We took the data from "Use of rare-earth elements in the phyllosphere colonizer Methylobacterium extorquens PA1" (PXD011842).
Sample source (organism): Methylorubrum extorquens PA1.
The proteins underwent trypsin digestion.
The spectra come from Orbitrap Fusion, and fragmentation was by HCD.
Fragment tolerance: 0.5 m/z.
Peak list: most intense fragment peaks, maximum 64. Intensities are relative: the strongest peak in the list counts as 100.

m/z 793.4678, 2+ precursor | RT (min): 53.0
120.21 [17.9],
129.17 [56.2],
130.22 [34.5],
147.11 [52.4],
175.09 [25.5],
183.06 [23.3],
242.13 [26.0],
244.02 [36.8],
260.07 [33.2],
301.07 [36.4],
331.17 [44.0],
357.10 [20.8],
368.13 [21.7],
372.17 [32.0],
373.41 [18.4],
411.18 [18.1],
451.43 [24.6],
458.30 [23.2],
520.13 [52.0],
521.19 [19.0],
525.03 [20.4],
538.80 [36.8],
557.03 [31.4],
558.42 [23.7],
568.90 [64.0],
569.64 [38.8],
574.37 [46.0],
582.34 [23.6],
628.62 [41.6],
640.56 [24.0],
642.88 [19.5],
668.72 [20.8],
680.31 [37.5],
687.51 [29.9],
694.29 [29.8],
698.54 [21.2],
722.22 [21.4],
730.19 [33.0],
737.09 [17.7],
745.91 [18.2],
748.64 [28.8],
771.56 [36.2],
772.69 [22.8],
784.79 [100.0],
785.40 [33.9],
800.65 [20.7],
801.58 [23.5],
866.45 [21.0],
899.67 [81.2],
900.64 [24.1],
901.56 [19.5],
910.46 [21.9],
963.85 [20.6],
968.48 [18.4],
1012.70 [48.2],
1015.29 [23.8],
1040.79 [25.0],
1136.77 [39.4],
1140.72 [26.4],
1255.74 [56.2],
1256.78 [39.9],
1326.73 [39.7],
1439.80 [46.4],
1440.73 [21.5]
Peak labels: 147.11 (y1 +K), 260.07 (y2 +L), 331.17 (y3 +A), 574.37 (y5 +QD), 899.67 (y8 +LVI), 800.65 (b7), 1012.70 (b9 +VI), 1140.72 (b10 +Q), 1255.74 (b11 +D), 628.62 (b11^2+), 1326.73 (b12 +A), 1439.80 (b13 +L), 582.34 (b5-H2O), 129.17 (a1), 242.13 (a2 or y2-H2O), 687.51 (y6 or b6), 784.79 (parent-H2O^2+), 900.64 (y8 M+1), 1256.78 (b11 M+1), 1440.73 (b13 M+1)
Candidate: RLTTQSLVIQDALK, confident, 99%
Elemental formula: C69H124N20O22
Precursor error: +0.7 ppm
Intensity explained: 42%
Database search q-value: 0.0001
Precursor neutral mass: 1584.921 Da
Stretches of unproven order: R1-S6, V8-I9